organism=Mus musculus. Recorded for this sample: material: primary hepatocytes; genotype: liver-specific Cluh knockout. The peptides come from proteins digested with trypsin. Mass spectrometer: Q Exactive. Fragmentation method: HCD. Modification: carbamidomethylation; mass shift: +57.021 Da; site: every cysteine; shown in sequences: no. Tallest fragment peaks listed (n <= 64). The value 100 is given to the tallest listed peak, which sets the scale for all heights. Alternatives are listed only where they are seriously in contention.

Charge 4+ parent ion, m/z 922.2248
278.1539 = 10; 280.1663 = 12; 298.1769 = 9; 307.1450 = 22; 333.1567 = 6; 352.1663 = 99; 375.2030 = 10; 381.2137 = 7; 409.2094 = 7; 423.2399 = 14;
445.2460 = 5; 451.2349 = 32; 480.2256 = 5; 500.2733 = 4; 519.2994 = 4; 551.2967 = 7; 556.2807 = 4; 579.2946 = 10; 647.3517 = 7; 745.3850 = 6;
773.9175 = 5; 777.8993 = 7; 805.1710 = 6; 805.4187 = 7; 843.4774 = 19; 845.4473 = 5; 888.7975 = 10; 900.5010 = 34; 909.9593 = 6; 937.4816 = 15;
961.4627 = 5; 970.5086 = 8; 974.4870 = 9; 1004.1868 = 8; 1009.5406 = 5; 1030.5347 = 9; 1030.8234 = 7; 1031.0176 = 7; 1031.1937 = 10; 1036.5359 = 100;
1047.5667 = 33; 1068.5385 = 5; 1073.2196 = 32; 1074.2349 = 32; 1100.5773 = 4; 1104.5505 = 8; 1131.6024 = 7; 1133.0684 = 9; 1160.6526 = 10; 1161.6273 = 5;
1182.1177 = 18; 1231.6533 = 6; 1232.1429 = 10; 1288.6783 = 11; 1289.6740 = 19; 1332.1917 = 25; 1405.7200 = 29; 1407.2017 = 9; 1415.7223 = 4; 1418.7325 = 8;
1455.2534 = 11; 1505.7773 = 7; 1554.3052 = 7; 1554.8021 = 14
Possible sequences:
1. GFFVQPTVFSNVTDEMRIAKEEIFGPVQQIMK (confidence 99%)
Elemental formula: C168H261N41O48S2 | Matched intensity: 69% | Backbone bonds with an ion: 21 of 31 | Residues whose order the peaks leave open: G1-F3, D14-E15, M16-A19, P26-V27, Q29-I30, M31-K32
Peak assignments:
278.15,y2
519.30,y4
647.35,y5
843.48,y7
900.50,y8
1047.57,y9
1160.65,y10
1418.73,y12
773.92,y13^2
1009.54,y17^2
1131.60,y19^2
1182.12,y20^2
1231.65,y21^2
1288.68,y22^2
1332.19,y23^2
1405.72,y24^2
937.48,y24^3
1455.25,y25^2
970.51,y25^3
1505.78,y26^2
1004.19,y26^3
1554.31,y27^2
1036.54,y27^3
352.17,b3
451.23,b4
579.29,b5
1030.53,y9-17
423.24,a4
551.30,a5
280.17,PTV-18 internal
298.18,PTV internal
375.20,FVQ internal
445.25,PTVF internal
500.27,KEEI internal
1554.80,y27^2 iso1